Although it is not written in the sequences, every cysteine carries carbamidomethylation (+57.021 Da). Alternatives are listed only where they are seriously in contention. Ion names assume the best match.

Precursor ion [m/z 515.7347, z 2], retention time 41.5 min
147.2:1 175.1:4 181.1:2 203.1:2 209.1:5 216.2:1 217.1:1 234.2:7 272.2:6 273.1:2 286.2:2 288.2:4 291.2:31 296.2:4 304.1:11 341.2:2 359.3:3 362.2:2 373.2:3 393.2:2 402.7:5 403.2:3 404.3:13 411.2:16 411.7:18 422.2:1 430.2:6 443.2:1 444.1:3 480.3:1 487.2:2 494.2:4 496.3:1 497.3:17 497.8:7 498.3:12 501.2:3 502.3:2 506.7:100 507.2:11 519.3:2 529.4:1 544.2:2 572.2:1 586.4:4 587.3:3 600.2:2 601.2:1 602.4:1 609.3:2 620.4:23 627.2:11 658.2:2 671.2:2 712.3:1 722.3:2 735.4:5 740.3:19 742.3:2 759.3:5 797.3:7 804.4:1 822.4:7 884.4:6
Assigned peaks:
| m/z | ion |
|---|---|
| 234.2 | y2 |
| 291.2 | y3 |
| 404.3 | y4 |
| 620.4 | y6 |
| 735.4 | y7 |
| 822.4 | y8 |
| 411.7 | y8++ |
| 209.1 | b2 |
| 296.2 | b3 |
| 411.2 | b4 |
| 627.2 | b6 |
| 740.3 | b7 |
| 797.3 | b8 |
| 884.4 | b9 |
| 501.2 | y5-H2O |
| 494.2 | b5-H2O |
| 609.3 | b6-H2O |
| 506.7 | prec-H2O++ |
Sequence: [-17.0265]-QPSDTDLGSK (0.99)
Elemental formula: C42H67N11O19
Monoisotopic mass: 1029.4615 Da
Explained intensity: 65%
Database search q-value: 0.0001
Protein's organism: Prymnesium parvum
Measured neutral mass: 1029.455 Da

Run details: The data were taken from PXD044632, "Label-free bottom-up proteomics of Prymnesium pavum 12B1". The biological source of the sample is Prymnesium parvum. Sample details: strain: 12B1; material: lyophilized cell pellet; extract: tryptic peptides (urea/SDS lysate). The sample was digested using trypsin. Precursors were fragmented using CID; instrument: Orbitrap Fusion. Fragment m/z values are accurate only to about 0.5.